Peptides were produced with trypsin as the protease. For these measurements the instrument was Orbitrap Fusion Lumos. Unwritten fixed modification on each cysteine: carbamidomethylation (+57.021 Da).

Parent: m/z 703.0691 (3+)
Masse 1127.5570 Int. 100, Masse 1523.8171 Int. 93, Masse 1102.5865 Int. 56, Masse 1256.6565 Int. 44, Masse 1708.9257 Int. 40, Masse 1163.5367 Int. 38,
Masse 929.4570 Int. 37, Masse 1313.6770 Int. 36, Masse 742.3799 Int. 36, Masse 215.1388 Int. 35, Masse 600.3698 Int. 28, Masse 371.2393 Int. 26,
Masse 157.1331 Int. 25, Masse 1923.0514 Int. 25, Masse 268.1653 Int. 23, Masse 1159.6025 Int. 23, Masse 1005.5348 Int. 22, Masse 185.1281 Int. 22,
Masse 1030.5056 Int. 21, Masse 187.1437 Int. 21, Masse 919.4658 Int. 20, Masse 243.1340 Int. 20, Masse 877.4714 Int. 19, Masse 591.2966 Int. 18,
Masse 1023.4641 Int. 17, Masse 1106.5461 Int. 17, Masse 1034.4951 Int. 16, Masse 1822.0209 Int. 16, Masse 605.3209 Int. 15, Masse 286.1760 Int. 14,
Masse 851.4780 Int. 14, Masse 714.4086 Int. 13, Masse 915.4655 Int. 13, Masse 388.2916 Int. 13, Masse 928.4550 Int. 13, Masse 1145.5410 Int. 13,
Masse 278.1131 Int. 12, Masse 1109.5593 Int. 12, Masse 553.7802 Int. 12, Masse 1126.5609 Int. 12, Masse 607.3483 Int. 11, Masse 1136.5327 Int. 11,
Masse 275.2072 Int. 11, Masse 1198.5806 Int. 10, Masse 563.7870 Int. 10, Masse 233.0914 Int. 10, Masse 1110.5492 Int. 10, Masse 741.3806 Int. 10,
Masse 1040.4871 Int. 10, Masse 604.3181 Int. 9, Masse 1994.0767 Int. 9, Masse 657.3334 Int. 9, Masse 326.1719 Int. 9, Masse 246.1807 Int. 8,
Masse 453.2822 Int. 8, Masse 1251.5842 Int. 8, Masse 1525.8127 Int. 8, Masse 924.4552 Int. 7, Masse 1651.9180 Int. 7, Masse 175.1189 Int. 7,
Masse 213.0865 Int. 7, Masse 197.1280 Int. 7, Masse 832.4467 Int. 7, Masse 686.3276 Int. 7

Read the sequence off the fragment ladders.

The 3+ precursor at m/z 703.0691 corresponds to a neutral mass of 2106.185 Da.

The y series goes from the C-terminus, and its starting value is water plus a proton (19.018):
y2 275.2072: +256.1894 = maybe K + K
y3 388.2916: +113.0844 = L/I
y5 600.3698: +212.0782 = a gap that may be D + P (this step gives no order)
y6 714.4086: +114.0388 = N
y7 877.4714: +163.0628 = Y
y ion 1005.5348: +128.0634 = a gap that may be Q, or A + G (this step gives no order)
y ion 1102.5865: +97.0517 = P
y ion 1159.6025: +57.0160 = G
y ion 1256.6565: +97.0540 = P
y ion 1313.6770: +57.0205 = G
y ion 1523.8171: +210.1401 = a gap that may be L/I + P (this step gives no order)
y ion 1651.9180: +128.1009 = K
y ion 1708.9257: +57.0077 = G
y ion 1822.0209: +113.0952 = L/I
y ion 1923.0514: +101.0305 = T
y ion 1994.0767: +71.0253 = A
Step from the last y ion to MH+: 113.12 = L/I

We read the b series from the N-terminus, starting from a proton (1.007):
b2 185.1281: +184.1208 = a gap that may be A + L/I (this step gives no order)
b3 286.1760: +101.0479 = T

Sequence with mass gaps: LATLGK<210.1401>GPGP<128.0634>YN<212.0782>L<256.1894>. Read L as L or I.

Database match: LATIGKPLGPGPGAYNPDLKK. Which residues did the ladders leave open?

Gap 210.1401 -> PL (210.137)
Gap 128.0634 -> GA (128.059)
Gap 212.0782 -> PD (212.080)
Gap 256.1894 -> KK (256.190)
Whole peptide: calculated 2106.184 Da, measured 2106.185.

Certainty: 99%
Peak identities:
mz,ion
157.1331,a2
185.1281,b2
187.1437,int(TI-CO)
197.1280,int(TI-H2O)
213.0865,int(PD)
215.1388,int(TI)
268.1653,b3-H2O
275.2072,y2
278.1131,int(YN)
286.1760,b3
326.1719,int(PDL)
388.2916,y3
600.3698,y5
607.3483,b14-NH3²⁺
657.3334,y13²⁺
714.4086,y6
877.4714,y7
1005.5348,y9
1102.5865,y10
1159.6025,y11
1256.6565,y12
1313.6770,y13
1523.8171,y15
1651.9180,y16
1708.9257,y17
1822.0209,y18
1923.0514,y19
1994.0767,y20